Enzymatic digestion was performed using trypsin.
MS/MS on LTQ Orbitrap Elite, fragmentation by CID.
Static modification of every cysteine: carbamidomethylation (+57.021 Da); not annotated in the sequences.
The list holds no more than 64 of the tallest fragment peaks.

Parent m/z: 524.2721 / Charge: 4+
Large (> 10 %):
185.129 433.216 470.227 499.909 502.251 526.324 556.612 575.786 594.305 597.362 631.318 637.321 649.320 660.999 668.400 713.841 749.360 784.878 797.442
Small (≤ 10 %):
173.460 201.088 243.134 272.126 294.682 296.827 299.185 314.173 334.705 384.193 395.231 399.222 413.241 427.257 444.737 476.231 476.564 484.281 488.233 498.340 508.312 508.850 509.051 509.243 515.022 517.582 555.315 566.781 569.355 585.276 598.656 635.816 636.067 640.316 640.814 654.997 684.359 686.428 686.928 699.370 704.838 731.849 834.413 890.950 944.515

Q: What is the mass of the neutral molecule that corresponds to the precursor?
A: Taking the proton mass 1.00728 off the m/z and then multiplying by 4 gives 2093.059 Da.

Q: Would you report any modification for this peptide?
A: None to report.

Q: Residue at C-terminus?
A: Lysine (K)

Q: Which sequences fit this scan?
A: IAELVAAEFFDQGDRERK
Conf.: 99%

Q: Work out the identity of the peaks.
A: 294.682: y4²⁺, 444.737: y7²⁺ +QGD, 296.827: y7³⁺, 502.251: y8²⁺ +D, 575.786: y9²⁺ +F, 384.193: y9³⁺, 649.320: y10²⁺ +F, 433.216: y10³⁺, 713.841: y11²⁺ +E, 476.231: y11³⁺, 749.360: y12²⁺ +A, 499.909: y12³⁺, 784.878: y13²⁺ +A, 834.413: y14²⁺ +V, 556.612: y14³⁺, 890.950: y15²⁺ +L, 594.305: y15³⁺, 637.321: y16³⁺ +E, 660.999: y17³⁺ +A, 185.129: b2 +IA, 314.173: b3 +E, 427.257: b4 +L, 526.324: b5 +V, 597.362: b6 +A, 668.400: b7 +A, 797.442: b8 +E, 944.515: b9 +F, 566.781: y9-H2O²⁺, 640.316: y10-H2O²⁺, 704.838: y11-H2O²⁺, 508.312: b5-H2O, 201.088: internal AE, 243.134: internal EL, 272.126: internal AAE, 413.241: internal AELV, 476.564: y11³⁺ 13C

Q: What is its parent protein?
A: cGMP-specific 3',5'-cyclic phosphodiesterase (Pde5a, Q8CG03), residues 768 to 785.

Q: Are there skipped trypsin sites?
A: 2 missed: after R15 and R17.

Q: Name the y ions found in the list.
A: y4, y7, y8, y9, y10, y11, y12, y13, y14, y15, y16 and y17.